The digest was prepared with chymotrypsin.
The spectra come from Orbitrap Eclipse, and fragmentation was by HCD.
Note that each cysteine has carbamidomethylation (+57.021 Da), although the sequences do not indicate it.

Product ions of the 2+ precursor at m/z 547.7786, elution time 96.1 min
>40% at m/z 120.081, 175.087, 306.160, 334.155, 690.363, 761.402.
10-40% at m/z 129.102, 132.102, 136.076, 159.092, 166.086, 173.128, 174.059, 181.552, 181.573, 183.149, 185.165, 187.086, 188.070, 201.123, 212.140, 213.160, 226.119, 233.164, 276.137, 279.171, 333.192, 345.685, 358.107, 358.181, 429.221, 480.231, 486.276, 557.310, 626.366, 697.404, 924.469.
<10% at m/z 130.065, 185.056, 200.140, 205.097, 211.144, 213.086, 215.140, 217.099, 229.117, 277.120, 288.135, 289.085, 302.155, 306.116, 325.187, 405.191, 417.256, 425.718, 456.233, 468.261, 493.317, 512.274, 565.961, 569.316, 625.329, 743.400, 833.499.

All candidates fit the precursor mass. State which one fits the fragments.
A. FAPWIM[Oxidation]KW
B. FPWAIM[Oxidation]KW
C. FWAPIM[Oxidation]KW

C: FWAPIM[Oxidation]KW. b and y ions matched to peaks: 3 for A, 4 for B and 8 for C.

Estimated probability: 98%
Ion assignments: 205.097 = y1 | 333.192 = y2 | 480.231 = y3 | 690.363 = y5 | 345.685 = y5^2 | 761.402 = y6 | 334.155 = b2 | 405.191 = b3 | 187.086 = y1-18 | 626.366 = y5-64 | 697.404 = y6-64 | 306.160 = a2 | 358.181 = int PIM[Oxidation] | 468.261 = int WAPI | 486.276 = int PIM[Oxidation]K | 120.081 = imm. F | 159.092 = imm. W